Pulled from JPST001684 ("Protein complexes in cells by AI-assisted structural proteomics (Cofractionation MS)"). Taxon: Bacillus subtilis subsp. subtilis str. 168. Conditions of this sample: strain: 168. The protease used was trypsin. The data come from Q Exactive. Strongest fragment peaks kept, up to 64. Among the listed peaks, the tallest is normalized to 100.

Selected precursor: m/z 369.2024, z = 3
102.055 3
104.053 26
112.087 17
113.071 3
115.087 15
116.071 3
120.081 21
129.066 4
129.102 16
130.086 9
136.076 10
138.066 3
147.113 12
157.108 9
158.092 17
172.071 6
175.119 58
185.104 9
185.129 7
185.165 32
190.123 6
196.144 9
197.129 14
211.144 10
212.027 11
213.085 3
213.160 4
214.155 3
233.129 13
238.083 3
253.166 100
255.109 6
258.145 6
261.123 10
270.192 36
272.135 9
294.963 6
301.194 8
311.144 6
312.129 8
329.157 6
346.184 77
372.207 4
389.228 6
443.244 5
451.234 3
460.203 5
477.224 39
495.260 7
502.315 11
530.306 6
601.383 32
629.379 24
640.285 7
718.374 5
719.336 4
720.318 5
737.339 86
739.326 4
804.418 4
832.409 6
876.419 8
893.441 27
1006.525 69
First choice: VLRPYMGNR [0.99]
Mods: none
Chemical formula: C48H80N16O12S
Calculated monoisotopic mass: 1104.5862 Da
Taxon: Bacillus subtilis
Order not shown by the fragments: G7-N8
Fragment ions:
| m/z | ion |
|---|---|
| 104.053 | immonium M |
| 112.087 | immonium R-NH3 |
| 136.076 | immonium Y |
| 157.108 | y1-H2O+ |
| 158.092 | y1-NH3+ |
| 172.071 | internal GN |
| 175.119 | y1+ |
| 185.165 | a2+ |
| 213.160 | b2+ |
| 233.129 | internal PY-CO |
| 261.123 | internal PY |
| 270.192 | internal LR |
| 272.135 | y2-NH3+ |
| 329.157 | y3-NH3+ |
| 346.184 | y3+ |
| 460.203 | y4-NH3+ |
| 477.224 | y4+ |
| 530.306 | internal LRPY |
| 601.383 | a5+ |
| 629.379 | b5+ |
| 640.285 | y5+ |
| 720.318 | y6-NH3+ |
| 737.339 | y6+ |
| 876.419 | y7-NH3+ |
| 893.441 | y7+ |
| 1006.525 | y8+ |